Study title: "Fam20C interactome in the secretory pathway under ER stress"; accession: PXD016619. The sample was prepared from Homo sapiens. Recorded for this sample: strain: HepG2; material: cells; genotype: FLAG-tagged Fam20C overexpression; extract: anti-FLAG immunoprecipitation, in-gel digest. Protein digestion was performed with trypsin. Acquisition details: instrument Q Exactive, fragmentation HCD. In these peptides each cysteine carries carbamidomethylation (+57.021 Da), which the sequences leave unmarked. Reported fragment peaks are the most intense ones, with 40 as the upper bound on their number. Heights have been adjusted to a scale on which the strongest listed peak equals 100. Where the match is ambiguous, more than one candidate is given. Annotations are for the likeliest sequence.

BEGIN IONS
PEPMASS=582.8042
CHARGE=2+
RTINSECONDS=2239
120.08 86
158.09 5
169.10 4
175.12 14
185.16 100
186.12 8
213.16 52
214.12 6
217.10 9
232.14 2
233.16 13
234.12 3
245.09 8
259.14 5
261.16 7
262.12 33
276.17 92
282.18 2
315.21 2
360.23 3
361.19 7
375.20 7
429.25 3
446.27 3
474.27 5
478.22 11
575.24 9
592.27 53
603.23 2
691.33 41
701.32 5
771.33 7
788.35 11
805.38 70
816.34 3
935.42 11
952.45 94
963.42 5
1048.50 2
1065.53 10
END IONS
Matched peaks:
y1 +R: 175.12
y2 +T: 276.17
y4 +SD: 478.22
y5 +N: 592.27
y6 +V: 691.33
y7 +N: 805.38
y8 +F: 952.45
y9 +L: 1065.53
b2 +VL: 213.16
b3 +F: 360.23
b4 +N: 474.27
y1-NH3: 158.09
y2-NH3: 259.14
y5-NH3: 575.24
y7-NH3: 788.35
y8-NH3: 935.42
y9-NH3: 1048.50
a2: 185.16
a4: 446.27
internal NV-CO: 186.12
internal NV: 214.12
internal LF-CO: 233.16
internal FN-CO: 234.12
internal LF: 261.16
internal FN: 262.12
internal FNV: 361.19
internal LFN: 375.20
immonium F: 120.08
Possible sequences:
1. VLFNVNSDTR 99%
PTMs: none
Precursor error: +0.3 ppm
Explained intensity: 94%
Precursor neutral mass: 1163.594 Da
Specificity: one end was not made by the enzyme
Residues whose order the peaks leave open: S7-D8